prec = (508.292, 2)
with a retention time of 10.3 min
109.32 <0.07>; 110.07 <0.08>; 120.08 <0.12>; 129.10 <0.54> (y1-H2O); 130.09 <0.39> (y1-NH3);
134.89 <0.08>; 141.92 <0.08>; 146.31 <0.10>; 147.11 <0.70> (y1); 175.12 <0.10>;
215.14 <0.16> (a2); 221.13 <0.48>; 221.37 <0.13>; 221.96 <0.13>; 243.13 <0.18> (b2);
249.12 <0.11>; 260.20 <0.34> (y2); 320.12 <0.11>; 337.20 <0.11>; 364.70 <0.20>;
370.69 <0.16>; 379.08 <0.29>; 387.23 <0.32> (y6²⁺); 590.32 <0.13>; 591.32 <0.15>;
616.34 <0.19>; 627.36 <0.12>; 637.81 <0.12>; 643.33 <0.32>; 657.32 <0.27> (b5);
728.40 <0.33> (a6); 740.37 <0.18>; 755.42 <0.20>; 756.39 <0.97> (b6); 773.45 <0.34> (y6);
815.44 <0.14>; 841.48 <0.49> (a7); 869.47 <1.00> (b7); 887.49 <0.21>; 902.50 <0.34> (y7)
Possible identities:
#1 LEEREVLK (confidence 0.95)
Molecular formula: C44H78N12O15; Matched intensity: 61%; Bond coverage: 5 of 7; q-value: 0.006; From protein: Bifunctional methylenetetrahydrofolate dehydrogenase/cyclohydrolase, mitochondrial (MTHFD2, P13995); Position in protein: 334-341; Observed mass: 1014.569 Da; Stretches of unproven order: E3-E5

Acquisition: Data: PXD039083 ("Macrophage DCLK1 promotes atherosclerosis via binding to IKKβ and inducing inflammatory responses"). This one is from Homo sapiens. Experimental condition: strain: HEK293T; material: cell lysate immunoprecipitate; genotype: Flag-DCLK1 overexpression; extract: co-immunoprecipitation. The digesting enzyme was trypsin. Instrument and fragmentation method: Q Exactive Plus, HCD.